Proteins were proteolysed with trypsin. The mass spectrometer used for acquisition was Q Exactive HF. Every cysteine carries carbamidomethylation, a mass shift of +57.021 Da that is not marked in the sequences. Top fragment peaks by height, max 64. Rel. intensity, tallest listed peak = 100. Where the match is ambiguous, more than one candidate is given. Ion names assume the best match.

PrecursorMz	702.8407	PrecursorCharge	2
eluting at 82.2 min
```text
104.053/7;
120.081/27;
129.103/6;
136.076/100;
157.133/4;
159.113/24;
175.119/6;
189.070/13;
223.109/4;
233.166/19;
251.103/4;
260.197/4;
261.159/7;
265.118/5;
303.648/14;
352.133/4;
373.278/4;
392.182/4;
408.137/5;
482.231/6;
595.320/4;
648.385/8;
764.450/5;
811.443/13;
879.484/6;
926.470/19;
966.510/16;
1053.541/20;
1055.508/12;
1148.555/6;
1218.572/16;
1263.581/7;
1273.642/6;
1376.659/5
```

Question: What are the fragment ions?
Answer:
imm M	104.053
y1-H2O	129.103
imm Y	136.076
b2	189.070
int. YS-CO	223.109
int. YS	251.103
y2	260.197
b3	352.133
y3	373.278
int. IDY	392.182
y6	764.450
y7	879.484
y8	966.510
y9	1053.541
y11	1273.642

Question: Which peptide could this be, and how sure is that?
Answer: MGYSSDIDYILK [0.99]
Probable second peptide in the scan: SVYEDYFVNIR/2 at m/z 702.84, with y1 175.119, y5 648.385, y6 811.443, y7 926.470, y9 1218.572